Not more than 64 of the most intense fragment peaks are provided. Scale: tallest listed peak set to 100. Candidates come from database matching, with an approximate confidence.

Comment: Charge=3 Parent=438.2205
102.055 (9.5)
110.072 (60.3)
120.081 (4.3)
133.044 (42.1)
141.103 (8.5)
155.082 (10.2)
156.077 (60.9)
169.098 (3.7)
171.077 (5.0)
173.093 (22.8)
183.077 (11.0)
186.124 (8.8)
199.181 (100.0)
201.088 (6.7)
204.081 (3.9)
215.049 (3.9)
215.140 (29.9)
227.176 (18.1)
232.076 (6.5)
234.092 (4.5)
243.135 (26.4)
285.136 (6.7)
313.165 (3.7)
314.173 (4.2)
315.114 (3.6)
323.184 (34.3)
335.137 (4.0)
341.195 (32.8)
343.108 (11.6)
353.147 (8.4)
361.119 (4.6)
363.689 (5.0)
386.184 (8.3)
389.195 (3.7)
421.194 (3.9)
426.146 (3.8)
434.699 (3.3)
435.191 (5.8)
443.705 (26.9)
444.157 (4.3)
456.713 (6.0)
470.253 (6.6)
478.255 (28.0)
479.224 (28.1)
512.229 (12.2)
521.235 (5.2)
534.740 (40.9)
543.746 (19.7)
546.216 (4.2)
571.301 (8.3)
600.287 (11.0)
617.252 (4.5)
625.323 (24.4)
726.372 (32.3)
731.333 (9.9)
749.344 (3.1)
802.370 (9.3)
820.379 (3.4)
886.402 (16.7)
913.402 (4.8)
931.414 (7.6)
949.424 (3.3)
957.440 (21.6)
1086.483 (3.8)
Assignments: y1 = 156.077 | y2 = 341.195 | y3 = 478.255 | y4 = 625.323 | y4(2+) = 313.165 | y5 = 726.372 | y5(2+) = 363.689 | y6 = 886.402 | y6(2+) = 443.705 | y7 = 957.440 | y7(2+) = 479.224 | y8 = 1086.483 | y8(2+) = 543.746 | y9(2+) = 600.287 | b2 = 227.176 | y2-H2O = 323.184 | y6-H2O(2+) = 434.699 | y6-NH3(2+) = 435.191 | y8-H2O(2+) = 534.740 | a2 = 199.181 | int. EA-CO = 173.093 | int. EA-H2O = 183.077 | int. EA = 201.088 | int. AC[Carbamidomethyl]-CO = 204.081 | int. LE-CO = 215.140 | int. AC[Carbamidomethyl] = 232.076 | int. LE = 243.135 | int. FH = 285.136 | int. LEA = 314.173 | int. EAC[Carbamidomethyl]-H2O = 343.108 | int. EAC[Carbamidomethyl] = 361.119 | int. TFH = 386.184 | int. FHK[Carbamidomethyl] = 470.253 | int. C[Carbamidomethyl]TFH = 546.216 | int. TFHK[Carbamidomethyl] = 571.301 | immonium E = 102.055 | immonium H = 110.072 | immonium F = 120.081 | immonium C(cam) = 133.044
First choice: LLEAC[Carbamidomethyl]TFHK[Carbamidomethyl]H (prob. 90%)
Calculated mass: 1311.6394 Da
Precursor error: +0.2 ppm
Backbone bonds with an ion: 9 of 9
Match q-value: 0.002
Protein: Serotransferrin (Tf, Q921I1)
Protein's organism: Mus musculus
Measured neutral mass: 1311.640 Da
Order not shown by the fragments: none

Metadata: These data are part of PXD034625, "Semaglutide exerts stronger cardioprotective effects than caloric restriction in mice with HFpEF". Species: Mus musculus. Experimental condition: material: blood plasma. Digest: trypsin. Ions fragmented via HCD.